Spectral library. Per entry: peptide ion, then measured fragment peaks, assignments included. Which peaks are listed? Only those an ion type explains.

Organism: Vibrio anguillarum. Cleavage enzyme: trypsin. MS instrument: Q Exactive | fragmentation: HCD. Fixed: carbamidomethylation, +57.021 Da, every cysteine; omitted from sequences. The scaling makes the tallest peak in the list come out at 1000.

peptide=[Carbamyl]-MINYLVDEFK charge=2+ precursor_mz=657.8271
(102.055,236) E immonium / (104.053,939) M immonium / (120.081,1000) F immonium / (129.103,391) y1-H2O / (130.087,219) y1-NH3 / (136.076,496) Y immonium
(147.059,549) a1 / (147.113,266) y1 / (175.054,949) b1 / (215.103,77) internal VD / (228.134,265) internal IN / (245.077,125) internal DE
(250.119,139) internal NY-CO / (278.114,126) internal NY / (288.138,156) b2 / (294.181,236) y2 / (391.198,202) internal INY / (402.180,79) b3
(405.212,79) y3-H2O / (538.250,192) y4 / (637.322,73) y5 / (750.403,129) y6
ID confidence: strong, 90%

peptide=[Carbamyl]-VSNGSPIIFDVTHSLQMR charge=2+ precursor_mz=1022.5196
(143.082,360) b1 / (175.119,569) y1 / (183.149,1000) internal PI-CO / (201.124,303) internal VT / (202.083,369) internal SN / (211.144,884) internal PI
(230.114,382) b2 / (259.104,344) internal SNG / (324.229,323) internal PII / (326.146,219) b3-H2O / (346.136,269) internal SNGS / (401.179,729) b4
(470.200,225) b5-H2O / (488.211,214) b5 / (634.333,438) y5 / (673.848,238) y11^2+ / (771.392,549) y6 / (778.922,376) y13^2+
(872.439,364) y7 / (971.510,570) y8 / (1086.536,507) y9 / (1233.605,879) y10 / (1346.695,407) y11 / (1556.828,561) y13
ID confidence: strong, 85%